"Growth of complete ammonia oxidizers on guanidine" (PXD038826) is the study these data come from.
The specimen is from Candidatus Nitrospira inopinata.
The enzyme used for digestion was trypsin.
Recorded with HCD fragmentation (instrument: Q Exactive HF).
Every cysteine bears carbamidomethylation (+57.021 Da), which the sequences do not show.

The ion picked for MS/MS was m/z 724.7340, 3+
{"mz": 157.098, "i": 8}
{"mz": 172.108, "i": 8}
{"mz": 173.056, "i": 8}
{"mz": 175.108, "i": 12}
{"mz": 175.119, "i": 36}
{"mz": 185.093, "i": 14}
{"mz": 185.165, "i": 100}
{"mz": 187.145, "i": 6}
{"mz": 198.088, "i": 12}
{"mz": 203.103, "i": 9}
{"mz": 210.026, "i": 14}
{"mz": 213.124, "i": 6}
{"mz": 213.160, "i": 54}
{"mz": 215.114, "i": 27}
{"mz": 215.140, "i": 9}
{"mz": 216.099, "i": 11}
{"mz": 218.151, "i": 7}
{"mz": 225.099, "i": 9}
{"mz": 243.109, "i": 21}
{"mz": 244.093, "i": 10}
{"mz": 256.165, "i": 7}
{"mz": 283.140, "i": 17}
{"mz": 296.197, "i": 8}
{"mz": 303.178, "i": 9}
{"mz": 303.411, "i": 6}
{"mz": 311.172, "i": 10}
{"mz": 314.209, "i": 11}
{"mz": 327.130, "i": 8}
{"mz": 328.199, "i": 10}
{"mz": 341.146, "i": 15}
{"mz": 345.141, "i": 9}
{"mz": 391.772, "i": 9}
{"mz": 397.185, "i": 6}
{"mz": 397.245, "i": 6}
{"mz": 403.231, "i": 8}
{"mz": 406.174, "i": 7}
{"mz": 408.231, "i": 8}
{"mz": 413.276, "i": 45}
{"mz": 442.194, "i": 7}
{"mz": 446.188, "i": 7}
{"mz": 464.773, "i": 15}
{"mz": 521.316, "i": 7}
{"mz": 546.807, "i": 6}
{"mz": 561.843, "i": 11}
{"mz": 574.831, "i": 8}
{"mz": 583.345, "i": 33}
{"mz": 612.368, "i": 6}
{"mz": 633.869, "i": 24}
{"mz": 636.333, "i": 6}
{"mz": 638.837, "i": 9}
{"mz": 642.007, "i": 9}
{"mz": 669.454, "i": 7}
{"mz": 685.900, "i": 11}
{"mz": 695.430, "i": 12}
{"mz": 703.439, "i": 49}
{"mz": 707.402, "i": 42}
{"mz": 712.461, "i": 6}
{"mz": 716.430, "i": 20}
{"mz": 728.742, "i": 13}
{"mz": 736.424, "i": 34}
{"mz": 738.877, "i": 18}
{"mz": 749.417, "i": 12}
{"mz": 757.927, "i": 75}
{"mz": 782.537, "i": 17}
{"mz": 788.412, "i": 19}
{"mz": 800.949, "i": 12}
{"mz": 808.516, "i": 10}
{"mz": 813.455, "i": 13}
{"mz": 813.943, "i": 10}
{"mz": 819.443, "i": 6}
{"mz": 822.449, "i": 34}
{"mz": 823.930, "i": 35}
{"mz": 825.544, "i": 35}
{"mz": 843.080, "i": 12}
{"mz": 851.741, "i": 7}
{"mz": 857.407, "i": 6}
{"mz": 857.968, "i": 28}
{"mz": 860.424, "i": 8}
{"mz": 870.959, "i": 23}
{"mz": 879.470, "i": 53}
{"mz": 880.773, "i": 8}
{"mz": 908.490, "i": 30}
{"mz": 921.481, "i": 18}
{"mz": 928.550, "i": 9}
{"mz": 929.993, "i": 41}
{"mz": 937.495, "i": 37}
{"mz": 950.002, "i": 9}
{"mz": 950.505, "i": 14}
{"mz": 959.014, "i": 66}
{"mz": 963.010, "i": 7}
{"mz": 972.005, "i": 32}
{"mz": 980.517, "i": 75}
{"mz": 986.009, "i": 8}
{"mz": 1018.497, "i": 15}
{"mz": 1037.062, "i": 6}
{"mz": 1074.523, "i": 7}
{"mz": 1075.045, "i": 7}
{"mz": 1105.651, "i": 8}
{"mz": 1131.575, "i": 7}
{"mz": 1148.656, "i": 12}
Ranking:
1. VLTTNETFTPQDLPK(carb)IRR: very likely
Monoisotopic mass: 2171.1699 Da
Share of listed intensity explained: 54%
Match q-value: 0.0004
Protein's organism: Candidatus Nitrospira
Neutral mass: 2171.180 Da
Marked peaks:
185.165: a2
980.517: y16^2
757.927: y12^2
213.160: b2
879.470: y14^2
413.276: y6^2
707.402: y11^2
929.993: y15^2
175.119: y1
825.544: y6
822.449: y13^2
583.345: y9^2
972.005: y16-NH3^2
633.869: y10^2
870.959: y14-NH3^2
921.481: b16^2
341.146: int PQD
185.093: int TT-H2O
175.108: int TT-CO
1148.656: y9-NH3
749.417: y12-NH3^2
198.088: int TN-H2O
695.430: y5-NH3
314.209: b3
216.099: int TN
808.516: y6-NH3
813.943: y13-NH3^2
244.093: int NE
215.140: int LT
203.103: int TT
345.141: int TNE
327.130: int TNE-H2O
296.197: b3-H2O
574.831: y9-NH3^2
446.188: int TTNE
442.194: int TPQD
712.461: y5
1037.062: y17^2
187.145: int LT-CO
397.245: b4-H2O